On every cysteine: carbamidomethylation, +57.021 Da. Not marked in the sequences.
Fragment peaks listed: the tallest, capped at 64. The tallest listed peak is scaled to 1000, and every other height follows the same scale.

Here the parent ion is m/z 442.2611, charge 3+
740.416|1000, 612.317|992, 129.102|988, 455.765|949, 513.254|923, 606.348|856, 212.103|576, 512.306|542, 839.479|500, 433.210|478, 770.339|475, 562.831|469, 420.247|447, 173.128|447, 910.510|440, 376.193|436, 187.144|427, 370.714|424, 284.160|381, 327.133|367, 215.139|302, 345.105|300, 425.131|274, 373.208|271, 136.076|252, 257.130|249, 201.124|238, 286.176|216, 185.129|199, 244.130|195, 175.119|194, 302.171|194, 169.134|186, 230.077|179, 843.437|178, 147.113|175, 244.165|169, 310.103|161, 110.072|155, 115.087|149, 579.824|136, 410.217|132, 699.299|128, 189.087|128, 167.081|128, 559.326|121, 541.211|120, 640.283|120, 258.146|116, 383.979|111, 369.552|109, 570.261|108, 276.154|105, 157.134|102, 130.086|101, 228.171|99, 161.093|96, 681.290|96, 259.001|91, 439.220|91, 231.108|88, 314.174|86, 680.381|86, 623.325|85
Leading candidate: ISTLAVKVHGGSR
Match confidence: 99%
Mods: none
Monoisotopic mass: 1323.7623 Da
Error: -0.6 ppm
Bond coverage: 10 of 12
From protein: Cytochrome b-c1 complex subunit 2, mitochondrial (QCR2, P07257)
Position in protein: 28-40
Annotation: [(175.119, "y1"), (376.193, "y4"), (513.254, "y5"), (257.130, "y5 2+"), (612.317, "y6"), (740.416, "y7"), (370.714, "y7 2+"), (839.479, "y8"), (420.247, "y8 2+"), (455.765, "y9 2+"), (512.306, "y10 2+"), (562.831, "y11 2+"), (606.348, "y12 2+"), (201.124, "b2"), (302.171, "b3"), (284.160, "b3-H2O"), (173.128, "a2"), (157.134, "int LA-CO"), (161.093, "int ST-CO"), (185.129, "int LA"), (187.144, "int TL-CO"), (189.087, "int ST"), (215.139, "int TL"), (228.171, "int VK"), (286.176, "int TLA"), (373.208, "int STLA"), (110.072, "imm. H")]

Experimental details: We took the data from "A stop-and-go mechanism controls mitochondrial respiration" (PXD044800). organism=Saccharomyces cerevisiae. Conditions of this sample: material: mitochondria. Proteins were cut into peptides with trypsin. Recorded on Orbitrap Exploris 480.